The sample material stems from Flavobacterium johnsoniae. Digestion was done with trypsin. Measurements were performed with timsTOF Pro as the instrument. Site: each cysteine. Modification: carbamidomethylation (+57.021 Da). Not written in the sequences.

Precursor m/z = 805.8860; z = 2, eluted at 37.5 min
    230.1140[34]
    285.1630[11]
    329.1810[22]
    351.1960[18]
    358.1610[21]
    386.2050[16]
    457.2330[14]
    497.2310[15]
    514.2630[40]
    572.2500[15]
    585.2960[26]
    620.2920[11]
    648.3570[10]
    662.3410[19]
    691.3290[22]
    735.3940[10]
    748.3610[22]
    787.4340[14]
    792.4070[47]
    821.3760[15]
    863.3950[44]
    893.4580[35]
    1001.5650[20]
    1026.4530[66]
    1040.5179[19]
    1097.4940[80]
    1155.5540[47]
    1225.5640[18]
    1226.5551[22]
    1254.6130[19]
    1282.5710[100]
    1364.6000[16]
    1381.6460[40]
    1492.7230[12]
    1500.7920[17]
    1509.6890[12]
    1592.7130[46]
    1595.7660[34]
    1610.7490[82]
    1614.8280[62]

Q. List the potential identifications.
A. TQVGQAYN[Deamidated]SFYGFK
Match confidence: 0.95

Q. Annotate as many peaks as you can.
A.
1282.5710,y11
1610.7490,parent
1097.4940,b10
1026.4530,y8
863.3950,b8
514.2630,b5
1381.6460,y12
230.1140,b2
585.2960,b6
748.3610,b7
329.1810,b3
691.3290,y12²⁺
1225.5640,y10
351.1960,y3
1364.6000,y12-NH3
386.2050,b4
497.2310,b5-NH3
1509.6890,y13

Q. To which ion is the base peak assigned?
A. What appears at m/z 1282.5710 is y11, namely the last 11 residues (GQAYNSFYGFK), charge 1+.